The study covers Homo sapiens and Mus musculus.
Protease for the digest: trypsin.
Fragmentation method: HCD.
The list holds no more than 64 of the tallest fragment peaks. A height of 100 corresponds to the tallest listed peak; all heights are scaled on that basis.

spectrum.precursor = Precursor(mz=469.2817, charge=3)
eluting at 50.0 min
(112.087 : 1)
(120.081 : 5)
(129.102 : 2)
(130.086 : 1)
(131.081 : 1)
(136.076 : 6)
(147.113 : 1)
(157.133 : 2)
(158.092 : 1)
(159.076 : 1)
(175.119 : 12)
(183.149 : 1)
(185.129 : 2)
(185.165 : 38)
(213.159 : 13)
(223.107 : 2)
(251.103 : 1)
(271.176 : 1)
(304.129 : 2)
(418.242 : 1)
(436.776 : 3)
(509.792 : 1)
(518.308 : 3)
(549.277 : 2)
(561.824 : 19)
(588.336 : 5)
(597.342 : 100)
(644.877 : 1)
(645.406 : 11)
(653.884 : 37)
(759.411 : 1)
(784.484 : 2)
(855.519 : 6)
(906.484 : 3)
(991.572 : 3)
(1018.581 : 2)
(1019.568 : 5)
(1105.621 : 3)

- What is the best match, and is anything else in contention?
  #1 VLASYARPIFLR 99%

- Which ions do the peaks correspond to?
  R-NH3 immonium (112.087), F immonium (120.081), int AS-CO (131.081), Y immonium (136.076), int LA-CO (157.133), y1-NH3 (158.092), int AS (159.076), y1 (175.119), int LA (185.129), a2 (185.165), b2 (213.159), int SY-CO (223.107), int SY (251.103), y2-NH3 (271.176), y3-NH3 (418.242), y7 2+ (436.776), y8-NH3 2+ (509.792), y8 2+ (518.308), y9 2+ (561.824), y10-H2O 2+ (588.336), y10 2+ (597.342), y11-H2O 2+ (644.877), y5 (645.406), y11 2+ (653.884), y6-NH3 (784.484), y7-NH3 (855.519), y8-NH3 (1018.581), y9-NH3 (1105.621)

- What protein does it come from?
  Long-chain fatty acid transport protein 1 (Slc27a1, Q60714, Mus musculus), residues 575 to 586.

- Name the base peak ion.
  m/z 597.342 is identified as y10 2+, representing the last 10 residues (ASYARPIFLR), charge 2+.

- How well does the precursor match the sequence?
  The error is -0.6 ppm, given a calculated m/z of 469.2820.

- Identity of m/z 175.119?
  The peak at m/z 175.119 comes from y1, that is, the last residue (R), charge 1+.